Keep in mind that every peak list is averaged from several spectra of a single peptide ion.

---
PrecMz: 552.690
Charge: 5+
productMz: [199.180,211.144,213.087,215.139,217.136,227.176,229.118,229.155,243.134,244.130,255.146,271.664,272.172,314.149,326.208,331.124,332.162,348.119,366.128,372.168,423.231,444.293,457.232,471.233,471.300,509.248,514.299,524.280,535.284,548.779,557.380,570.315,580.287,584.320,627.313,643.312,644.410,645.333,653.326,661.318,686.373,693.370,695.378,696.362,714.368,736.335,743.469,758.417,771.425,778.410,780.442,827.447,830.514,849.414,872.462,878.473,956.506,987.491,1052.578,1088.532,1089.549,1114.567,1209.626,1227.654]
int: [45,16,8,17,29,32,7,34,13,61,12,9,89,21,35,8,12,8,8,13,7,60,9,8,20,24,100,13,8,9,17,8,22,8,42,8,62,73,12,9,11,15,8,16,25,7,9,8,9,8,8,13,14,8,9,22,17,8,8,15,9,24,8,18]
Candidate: GRGWLGSLETGLPFSITDNLMLEPR
Reliability: 0.99
PTMs: none; Molecular formula: C123H195N33O37S; Intensity explained: 47%
What each peak is: 211.144 internal LP, 215.139 internal IT, 229.118 b4 2+, 243.134 internal LE, 255.146 y2-NH3, 272.172 y2, 314.149 internal PFS-H2O, 331.124 internal TDN, 332.162 internal PFS, 457.232 b4, 471.233 internal MLEP, 514.299 y4, 548.779 b11-H2O 2+, 570.315 b5, 645.333 y5, 661.318 internal PFSITD, 686.373 a7, 696.362 b7-H2O, 714.368 b7, 758.417 y6, 827.447 b8, 872.462 y7, 878.473 b17-NH3 2+, 956.506 b9, 987.491 y8, 1088.532 y9, 1089.549 y9 M+1, 1114.567 b11, 1209.626 b12-H2O, 1227.654 b12

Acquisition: The sample was taken from Escherichia coli. The fragments were produced by HCD.